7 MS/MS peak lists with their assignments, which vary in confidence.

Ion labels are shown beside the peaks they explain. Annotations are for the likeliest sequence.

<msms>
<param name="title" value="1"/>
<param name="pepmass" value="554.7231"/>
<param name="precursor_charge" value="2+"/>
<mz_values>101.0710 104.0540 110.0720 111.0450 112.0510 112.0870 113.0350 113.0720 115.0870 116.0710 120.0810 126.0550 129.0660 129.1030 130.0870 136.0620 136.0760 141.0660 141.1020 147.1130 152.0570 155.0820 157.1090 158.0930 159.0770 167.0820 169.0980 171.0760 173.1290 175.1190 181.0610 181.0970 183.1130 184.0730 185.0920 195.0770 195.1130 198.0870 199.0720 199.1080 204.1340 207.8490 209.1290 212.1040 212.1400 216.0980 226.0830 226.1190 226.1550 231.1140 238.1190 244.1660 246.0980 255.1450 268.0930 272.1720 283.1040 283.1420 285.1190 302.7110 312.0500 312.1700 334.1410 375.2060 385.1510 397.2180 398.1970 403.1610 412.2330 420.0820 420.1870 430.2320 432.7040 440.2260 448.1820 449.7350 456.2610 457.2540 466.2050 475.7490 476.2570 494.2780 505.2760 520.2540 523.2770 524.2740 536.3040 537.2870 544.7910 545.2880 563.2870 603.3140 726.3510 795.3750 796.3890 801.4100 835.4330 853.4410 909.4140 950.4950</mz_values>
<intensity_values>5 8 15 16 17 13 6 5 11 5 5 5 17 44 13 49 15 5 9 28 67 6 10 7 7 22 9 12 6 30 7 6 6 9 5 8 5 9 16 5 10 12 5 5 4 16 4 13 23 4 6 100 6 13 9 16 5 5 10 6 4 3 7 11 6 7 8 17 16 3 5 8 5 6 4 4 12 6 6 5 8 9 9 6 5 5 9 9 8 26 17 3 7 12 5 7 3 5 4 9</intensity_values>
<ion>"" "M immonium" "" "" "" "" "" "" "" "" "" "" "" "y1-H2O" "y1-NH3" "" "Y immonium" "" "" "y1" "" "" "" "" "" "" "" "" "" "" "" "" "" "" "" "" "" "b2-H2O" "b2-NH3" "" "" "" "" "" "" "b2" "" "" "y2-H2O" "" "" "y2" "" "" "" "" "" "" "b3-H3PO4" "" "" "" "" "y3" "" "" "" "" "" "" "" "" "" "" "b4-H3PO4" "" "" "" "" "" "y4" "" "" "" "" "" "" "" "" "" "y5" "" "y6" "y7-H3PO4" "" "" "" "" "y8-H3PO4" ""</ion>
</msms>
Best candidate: TNS[Phospho]YSTMPK - 99%
Modifications: phosphorylation on S3
Share of listed intensity explained: 31%
Species: Neurospora crassa

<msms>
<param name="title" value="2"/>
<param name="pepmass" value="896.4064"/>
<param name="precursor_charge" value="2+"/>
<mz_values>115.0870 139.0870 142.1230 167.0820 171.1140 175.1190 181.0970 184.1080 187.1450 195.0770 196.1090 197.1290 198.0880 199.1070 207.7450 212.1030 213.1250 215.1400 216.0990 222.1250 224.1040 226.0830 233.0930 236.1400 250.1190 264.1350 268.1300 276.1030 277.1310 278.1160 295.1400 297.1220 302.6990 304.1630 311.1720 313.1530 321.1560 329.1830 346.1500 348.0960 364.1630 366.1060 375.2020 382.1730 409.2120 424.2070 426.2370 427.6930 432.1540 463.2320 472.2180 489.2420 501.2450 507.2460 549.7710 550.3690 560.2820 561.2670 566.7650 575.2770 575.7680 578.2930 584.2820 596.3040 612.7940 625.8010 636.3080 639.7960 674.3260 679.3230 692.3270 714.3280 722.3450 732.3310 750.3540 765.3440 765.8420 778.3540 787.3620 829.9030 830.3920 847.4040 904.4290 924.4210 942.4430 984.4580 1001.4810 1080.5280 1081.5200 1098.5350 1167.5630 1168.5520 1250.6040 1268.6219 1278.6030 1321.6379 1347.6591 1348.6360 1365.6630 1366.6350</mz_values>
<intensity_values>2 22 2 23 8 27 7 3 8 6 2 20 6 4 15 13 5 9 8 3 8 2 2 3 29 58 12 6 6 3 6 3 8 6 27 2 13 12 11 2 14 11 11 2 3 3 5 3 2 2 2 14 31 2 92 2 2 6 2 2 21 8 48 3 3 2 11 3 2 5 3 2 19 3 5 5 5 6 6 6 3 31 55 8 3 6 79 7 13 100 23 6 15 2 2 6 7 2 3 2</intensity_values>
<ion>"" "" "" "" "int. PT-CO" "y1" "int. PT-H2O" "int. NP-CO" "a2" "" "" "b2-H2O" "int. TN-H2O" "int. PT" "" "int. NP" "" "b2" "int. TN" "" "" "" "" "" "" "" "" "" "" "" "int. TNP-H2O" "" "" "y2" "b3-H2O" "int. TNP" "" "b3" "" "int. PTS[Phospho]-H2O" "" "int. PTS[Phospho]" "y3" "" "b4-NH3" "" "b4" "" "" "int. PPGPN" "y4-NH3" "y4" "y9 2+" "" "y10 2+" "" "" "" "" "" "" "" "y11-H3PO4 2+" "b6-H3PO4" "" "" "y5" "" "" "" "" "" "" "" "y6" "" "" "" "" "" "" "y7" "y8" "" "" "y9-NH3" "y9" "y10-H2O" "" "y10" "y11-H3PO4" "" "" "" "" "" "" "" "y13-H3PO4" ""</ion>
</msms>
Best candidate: LTNPTS[Phospho]PPGPNFNAER - 98%
Modifications: phosphorylation on S6
Share of listed intensity explained: 61%
Species: Neurospora crassa

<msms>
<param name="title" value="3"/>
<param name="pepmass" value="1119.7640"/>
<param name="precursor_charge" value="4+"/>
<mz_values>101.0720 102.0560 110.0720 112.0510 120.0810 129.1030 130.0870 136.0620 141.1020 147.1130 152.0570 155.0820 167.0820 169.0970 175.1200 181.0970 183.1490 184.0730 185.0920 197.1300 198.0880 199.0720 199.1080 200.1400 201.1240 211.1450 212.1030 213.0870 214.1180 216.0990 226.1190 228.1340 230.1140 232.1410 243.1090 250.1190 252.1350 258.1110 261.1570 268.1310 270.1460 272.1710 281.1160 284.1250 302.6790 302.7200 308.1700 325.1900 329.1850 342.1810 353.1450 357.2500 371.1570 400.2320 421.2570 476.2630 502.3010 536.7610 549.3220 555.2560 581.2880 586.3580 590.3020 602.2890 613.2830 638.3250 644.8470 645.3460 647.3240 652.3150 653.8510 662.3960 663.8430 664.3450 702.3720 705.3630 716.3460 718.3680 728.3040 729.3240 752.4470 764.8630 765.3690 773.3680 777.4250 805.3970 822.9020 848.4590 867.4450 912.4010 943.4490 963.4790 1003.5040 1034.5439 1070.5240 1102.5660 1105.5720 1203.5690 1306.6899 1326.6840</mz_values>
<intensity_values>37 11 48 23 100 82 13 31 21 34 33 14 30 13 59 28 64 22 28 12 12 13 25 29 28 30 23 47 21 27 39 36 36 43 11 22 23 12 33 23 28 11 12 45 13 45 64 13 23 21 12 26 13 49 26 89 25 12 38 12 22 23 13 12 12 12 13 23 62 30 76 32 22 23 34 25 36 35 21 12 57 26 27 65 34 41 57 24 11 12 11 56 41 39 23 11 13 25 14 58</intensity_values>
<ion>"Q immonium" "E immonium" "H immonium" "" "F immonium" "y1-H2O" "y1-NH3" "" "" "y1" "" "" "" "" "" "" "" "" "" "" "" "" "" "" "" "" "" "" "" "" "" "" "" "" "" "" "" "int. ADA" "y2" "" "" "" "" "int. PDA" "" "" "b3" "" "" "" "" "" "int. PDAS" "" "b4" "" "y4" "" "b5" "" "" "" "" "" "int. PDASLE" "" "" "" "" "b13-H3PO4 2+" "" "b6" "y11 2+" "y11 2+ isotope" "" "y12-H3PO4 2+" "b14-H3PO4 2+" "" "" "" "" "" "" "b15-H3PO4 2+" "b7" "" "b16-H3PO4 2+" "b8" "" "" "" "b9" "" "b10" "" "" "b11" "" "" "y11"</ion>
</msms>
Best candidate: LGHLQLDADAAS[Phospho]EQNVLPDASLEDTTPST[Phospho]PQFSHLDQLNK - 55%; else LGHLQLDADAAS[Phospho]EQNVLPDASLEDTT[Phospho]PSTPQFSHLDQLNK - 15%; else LGHLQLDADAAS[Phospho]EQNVLPDAS[Phospho]LEDTTPSTPQFSHLDQLNK - 10%; else LGHLQLDADAAS[Phospho]EQNVLPDASLEDT[Phospho]TPSTPQFSHLDQLNK - 5%; else other - 15%
Species: Neurospora crassa

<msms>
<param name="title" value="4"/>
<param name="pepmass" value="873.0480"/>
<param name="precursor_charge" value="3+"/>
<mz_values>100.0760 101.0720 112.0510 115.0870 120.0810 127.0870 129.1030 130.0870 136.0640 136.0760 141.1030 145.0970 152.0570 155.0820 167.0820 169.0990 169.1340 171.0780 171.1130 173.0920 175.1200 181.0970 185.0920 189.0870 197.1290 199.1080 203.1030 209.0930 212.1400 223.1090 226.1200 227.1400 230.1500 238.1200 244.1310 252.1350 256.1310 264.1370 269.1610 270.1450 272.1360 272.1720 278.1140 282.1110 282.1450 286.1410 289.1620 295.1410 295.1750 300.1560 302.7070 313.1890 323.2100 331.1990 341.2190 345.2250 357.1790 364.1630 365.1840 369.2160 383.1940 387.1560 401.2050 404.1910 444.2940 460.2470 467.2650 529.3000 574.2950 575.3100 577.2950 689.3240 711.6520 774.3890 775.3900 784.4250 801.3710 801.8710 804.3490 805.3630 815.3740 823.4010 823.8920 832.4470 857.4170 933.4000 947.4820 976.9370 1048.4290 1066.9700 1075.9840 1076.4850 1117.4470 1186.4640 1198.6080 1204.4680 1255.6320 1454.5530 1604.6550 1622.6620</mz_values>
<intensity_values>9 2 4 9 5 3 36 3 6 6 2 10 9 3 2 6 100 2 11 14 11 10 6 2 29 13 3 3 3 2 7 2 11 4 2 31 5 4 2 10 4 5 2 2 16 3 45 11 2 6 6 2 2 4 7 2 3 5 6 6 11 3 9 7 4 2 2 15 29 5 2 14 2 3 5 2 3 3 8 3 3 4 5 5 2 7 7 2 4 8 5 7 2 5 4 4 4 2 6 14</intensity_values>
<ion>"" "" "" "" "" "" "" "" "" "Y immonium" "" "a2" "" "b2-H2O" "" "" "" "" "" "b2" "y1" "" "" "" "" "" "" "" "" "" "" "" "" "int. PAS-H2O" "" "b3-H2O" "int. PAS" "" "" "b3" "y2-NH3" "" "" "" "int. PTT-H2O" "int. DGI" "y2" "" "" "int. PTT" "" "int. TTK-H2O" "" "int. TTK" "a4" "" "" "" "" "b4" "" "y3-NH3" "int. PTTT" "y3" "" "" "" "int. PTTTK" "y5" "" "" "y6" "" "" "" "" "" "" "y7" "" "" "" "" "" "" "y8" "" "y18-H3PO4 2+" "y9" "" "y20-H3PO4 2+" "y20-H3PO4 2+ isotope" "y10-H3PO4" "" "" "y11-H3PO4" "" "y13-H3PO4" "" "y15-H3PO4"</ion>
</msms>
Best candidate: ATPVPTTTKPASYSS[Phospho]DEDDGIDNR - 50%; else ATPVPTTTKPASYS[Phospho]SDEDDGIDNR - 35%; else ATPVPTTTKPAS[Phospho]YSSDEDDGIDNR - 10%
Species: Neurospora crassa

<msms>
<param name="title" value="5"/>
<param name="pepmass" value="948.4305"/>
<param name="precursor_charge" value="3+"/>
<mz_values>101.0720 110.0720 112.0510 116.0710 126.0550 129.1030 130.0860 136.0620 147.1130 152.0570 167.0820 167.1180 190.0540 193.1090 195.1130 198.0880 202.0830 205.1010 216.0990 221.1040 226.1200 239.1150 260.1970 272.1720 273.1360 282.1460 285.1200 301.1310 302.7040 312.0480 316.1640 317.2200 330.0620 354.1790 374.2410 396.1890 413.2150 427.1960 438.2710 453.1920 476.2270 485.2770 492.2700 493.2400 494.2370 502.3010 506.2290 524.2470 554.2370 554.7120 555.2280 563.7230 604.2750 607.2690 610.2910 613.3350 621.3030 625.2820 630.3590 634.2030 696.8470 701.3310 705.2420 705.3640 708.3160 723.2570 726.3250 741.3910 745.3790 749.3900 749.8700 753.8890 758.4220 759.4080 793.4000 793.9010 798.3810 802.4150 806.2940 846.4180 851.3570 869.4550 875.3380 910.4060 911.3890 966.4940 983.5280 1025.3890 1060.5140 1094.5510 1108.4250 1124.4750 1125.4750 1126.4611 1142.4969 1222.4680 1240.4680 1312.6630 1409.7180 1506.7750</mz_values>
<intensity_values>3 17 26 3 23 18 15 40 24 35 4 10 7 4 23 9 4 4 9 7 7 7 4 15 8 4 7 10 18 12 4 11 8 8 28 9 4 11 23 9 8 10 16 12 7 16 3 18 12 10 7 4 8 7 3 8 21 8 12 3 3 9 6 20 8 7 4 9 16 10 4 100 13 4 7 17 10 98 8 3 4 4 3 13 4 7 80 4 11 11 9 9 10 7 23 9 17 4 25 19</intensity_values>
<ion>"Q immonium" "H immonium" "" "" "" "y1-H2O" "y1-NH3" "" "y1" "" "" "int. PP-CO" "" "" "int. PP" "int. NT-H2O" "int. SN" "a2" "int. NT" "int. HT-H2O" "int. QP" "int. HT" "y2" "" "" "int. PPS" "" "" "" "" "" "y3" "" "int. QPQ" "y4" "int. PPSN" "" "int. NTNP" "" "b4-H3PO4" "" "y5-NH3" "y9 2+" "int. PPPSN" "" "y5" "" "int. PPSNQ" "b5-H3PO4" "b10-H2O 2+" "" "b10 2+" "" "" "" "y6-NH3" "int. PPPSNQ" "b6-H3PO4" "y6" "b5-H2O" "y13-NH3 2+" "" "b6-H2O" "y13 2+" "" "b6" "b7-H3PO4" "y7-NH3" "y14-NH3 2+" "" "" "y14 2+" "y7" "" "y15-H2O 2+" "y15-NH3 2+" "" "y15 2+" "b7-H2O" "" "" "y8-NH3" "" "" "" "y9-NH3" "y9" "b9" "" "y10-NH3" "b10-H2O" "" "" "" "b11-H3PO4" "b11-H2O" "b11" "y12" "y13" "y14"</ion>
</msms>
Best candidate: TMT[Phospho]HTATSNTNPPPSNQPQQQQGGIK - 75%; else T[Phospho]MTHTATSNTNPPPSNQPQQQQGGIK - 15%; else TMTHT[Phospho]ATSNTNPPPSNQPQQQQGGIK - 5%
Species: Neurospora crassa

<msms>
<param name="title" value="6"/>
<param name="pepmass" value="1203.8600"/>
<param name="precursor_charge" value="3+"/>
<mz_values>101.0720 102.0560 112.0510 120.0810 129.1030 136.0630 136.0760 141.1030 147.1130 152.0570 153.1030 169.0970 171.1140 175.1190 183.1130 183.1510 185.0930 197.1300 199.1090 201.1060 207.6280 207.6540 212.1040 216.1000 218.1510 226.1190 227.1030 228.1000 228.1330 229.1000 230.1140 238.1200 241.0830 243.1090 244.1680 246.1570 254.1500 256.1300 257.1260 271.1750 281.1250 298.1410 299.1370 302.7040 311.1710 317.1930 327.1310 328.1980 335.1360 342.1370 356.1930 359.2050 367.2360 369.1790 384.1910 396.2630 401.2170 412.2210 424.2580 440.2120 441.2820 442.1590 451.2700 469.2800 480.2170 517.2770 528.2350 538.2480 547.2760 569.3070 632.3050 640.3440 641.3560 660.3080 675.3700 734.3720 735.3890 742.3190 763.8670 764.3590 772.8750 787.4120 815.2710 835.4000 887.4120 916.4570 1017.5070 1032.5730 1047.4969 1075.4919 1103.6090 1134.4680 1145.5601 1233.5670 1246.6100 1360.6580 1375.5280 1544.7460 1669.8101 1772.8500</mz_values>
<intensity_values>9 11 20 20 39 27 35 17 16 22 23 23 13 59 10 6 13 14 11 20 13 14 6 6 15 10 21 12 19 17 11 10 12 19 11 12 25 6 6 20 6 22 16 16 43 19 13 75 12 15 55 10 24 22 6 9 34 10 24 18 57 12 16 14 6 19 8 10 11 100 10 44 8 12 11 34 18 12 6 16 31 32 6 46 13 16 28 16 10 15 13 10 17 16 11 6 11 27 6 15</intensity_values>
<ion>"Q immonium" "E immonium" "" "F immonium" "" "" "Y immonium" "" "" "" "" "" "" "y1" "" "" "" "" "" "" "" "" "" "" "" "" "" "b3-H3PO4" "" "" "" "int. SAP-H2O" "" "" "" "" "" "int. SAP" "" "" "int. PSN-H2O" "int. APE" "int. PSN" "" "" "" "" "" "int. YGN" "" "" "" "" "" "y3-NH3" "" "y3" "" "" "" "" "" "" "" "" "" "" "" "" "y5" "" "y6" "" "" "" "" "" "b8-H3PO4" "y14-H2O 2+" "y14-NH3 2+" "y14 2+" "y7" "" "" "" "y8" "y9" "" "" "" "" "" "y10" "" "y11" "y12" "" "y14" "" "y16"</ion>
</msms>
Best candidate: TS[Phospho]GNSGQQQTYGNYLSAPMPSNTQTEFAPAPER - 45%; else TSGNS[Phospho]GQQQTYGNYLSAPMPSNTQTEFAPAPER - 25%; else T[Phospho]SGNSGQQQTYGNYLSAPMPSNTQTEFAPAPER - 20%
Species: Neurospora crassa

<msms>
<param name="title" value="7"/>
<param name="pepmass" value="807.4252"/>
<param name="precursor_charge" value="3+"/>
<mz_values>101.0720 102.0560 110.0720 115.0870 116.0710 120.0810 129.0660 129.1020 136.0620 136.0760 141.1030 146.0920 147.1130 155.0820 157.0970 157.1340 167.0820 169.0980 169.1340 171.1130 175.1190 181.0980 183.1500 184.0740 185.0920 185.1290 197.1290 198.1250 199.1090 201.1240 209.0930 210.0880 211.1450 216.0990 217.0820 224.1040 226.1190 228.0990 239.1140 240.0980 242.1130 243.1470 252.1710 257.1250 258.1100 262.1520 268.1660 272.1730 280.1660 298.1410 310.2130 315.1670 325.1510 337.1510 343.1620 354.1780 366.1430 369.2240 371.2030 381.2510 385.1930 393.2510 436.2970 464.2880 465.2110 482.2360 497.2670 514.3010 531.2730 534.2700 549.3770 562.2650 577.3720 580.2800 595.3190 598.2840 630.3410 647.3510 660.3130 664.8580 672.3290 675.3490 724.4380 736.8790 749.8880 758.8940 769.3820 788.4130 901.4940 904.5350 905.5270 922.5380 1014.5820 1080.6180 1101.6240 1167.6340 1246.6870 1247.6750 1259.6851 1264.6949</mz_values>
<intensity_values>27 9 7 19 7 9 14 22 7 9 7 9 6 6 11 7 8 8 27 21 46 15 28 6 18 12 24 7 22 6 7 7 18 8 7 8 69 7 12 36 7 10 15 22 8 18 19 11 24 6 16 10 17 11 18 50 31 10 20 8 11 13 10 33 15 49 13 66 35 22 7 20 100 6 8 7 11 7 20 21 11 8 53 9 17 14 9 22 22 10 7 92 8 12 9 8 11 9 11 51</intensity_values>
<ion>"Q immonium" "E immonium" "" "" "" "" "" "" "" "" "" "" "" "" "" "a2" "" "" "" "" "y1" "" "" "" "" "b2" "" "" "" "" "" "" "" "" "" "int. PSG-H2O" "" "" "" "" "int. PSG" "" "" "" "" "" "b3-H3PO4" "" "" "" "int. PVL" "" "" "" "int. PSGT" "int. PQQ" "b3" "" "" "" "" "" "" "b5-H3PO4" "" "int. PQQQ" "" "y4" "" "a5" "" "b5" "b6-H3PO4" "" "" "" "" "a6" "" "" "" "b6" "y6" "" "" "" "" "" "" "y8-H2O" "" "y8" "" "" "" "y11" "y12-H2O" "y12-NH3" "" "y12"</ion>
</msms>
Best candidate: LAT[Phospho]PVLPQQQPSGTPTPIPIER - 99%
Modifications: phosphorylation on T3
Share of listed intensity explained: 44%
Species: Neurospora crassa

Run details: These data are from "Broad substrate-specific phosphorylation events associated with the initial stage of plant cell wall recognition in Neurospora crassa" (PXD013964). The sample material stems from Neurospora crassa. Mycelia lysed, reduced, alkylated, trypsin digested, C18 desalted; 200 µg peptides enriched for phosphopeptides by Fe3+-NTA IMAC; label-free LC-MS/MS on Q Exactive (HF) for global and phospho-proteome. Peptides were produced with trypsin as the protease.